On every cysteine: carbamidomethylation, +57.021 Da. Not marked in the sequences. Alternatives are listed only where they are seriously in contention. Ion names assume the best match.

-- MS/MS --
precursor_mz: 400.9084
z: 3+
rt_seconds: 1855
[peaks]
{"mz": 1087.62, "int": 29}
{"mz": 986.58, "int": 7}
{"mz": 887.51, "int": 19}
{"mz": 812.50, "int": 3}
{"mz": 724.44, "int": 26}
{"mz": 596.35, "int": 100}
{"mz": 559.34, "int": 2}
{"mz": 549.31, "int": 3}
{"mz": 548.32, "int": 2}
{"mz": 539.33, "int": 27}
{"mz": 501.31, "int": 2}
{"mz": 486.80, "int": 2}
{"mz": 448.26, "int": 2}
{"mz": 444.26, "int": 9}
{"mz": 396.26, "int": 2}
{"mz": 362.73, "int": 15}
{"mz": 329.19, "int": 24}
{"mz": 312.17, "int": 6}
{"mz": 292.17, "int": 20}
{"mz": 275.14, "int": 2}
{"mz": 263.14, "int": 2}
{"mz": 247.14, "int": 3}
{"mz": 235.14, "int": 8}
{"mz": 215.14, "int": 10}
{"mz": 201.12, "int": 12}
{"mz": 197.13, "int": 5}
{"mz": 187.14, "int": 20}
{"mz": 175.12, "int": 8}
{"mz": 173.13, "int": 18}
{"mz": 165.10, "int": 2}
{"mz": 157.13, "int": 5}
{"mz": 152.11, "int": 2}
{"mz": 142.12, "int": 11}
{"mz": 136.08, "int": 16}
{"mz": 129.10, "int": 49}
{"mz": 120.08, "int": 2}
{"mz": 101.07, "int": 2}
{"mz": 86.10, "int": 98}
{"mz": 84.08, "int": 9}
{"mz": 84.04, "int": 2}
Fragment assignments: y1 +R (175.12), y3 +PG (329.19), y3++ (165.10), y5 +PL (539.33), y6 +G (596.35), y7 +K (724.44), y7++ (362.73), y8 +Y (887.51), y8++ (444.26), y9 +V (986.58), y10 +T (1087.62), b2 +IT (215.14), y3-NH3 (312.17), b2-H2O (197.13), a2 (187.14), TV-CO internal (173.13), TV internal (201.12), VY-CO internal (235.14), VY internal (263.14), YK internal (292.17), KGPL internal (396.26), VYKG internal (448.26), Imm-K-NH3 (84.08), Imm-L/I (86.10), Imm-Y (136.08)
Sequence: ITVYKGPLPGR, probability 0.99
Modifications: none
Molecular formula: C56H93N15O14
Monoisotopic mass: 1199.7026 Da
Precursor error: +0.6 ppm
Matched intensity: 84%

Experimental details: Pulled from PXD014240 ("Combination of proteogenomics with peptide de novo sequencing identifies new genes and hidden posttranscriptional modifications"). This sample is of Sordaria macrospora origin. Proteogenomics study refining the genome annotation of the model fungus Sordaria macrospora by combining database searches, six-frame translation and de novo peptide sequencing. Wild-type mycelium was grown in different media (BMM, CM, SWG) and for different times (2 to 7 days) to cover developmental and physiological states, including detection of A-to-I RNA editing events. The digesting enzyme was trypsin.